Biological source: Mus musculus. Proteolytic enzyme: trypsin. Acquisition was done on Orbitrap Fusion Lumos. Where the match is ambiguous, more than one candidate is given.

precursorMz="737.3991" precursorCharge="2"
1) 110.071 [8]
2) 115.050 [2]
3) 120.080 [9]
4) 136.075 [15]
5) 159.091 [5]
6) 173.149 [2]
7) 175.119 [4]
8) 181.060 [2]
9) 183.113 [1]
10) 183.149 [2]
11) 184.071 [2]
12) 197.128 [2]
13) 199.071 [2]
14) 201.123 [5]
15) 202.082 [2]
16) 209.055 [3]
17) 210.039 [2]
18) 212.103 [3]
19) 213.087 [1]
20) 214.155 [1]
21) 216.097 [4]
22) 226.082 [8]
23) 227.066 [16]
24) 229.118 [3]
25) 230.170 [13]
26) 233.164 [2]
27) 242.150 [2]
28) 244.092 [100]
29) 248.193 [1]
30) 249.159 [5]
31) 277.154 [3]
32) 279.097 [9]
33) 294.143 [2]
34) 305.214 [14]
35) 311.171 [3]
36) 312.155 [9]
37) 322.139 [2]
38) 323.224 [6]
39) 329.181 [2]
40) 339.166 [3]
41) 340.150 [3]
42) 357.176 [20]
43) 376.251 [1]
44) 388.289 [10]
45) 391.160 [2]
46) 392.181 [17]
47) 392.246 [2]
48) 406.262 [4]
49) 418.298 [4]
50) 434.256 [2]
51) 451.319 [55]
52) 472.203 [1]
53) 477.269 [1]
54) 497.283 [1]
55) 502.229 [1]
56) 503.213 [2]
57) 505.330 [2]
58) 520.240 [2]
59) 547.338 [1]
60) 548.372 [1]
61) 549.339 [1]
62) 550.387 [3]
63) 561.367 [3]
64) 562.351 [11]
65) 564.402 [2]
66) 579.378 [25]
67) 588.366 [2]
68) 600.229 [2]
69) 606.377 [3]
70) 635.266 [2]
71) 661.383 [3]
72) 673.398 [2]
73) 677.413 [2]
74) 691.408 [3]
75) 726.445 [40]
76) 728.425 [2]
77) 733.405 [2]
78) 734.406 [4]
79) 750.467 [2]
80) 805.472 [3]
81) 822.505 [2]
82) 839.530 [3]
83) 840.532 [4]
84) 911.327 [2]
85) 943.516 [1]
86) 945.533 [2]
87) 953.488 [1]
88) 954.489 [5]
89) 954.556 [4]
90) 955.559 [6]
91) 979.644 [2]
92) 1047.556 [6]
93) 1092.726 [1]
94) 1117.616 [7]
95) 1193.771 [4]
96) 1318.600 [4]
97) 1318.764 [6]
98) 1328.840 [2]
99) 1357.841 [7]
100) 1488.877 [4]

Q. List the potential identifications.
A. DQIYDIFQK[TMTpro]
Est. probability: 99%

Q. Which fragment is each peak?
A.
  451.319 y1
  579.378 y2
  726.445 y3
  839.530 y4
  954.556 y5
  1117.616 y6
  244.092 b2
  357.176 b3
  520.240 b4
  635.266 b5
  561.367 y2-H2O
  562.351 y2-NH3
  822.505 y4-NH3
  226.082 b2-H2O
  227.066 b2-NH3
  339.166 b3-H2O
  340.150 b3-NH3
  502.229 b4-H2O
  503.213 b4-NH3
  216.097 a2
  329.181 a3
  201.123 int DI-CO
  214.155 int QI-CO
  229.118 int DI
  242.150 int QI
  249.159 int IY-CO
  277.154 int IY
  279.097 int YD
  392.181 int IYD
  120.080 imm F
  136.075 imm Y
  305.214 whole tag

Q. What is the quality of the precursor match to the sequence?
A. Calculated m/z 737.3991 implies an error of 0.0 ppm.

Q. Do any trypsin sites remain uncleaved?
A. Missed cleavages: none.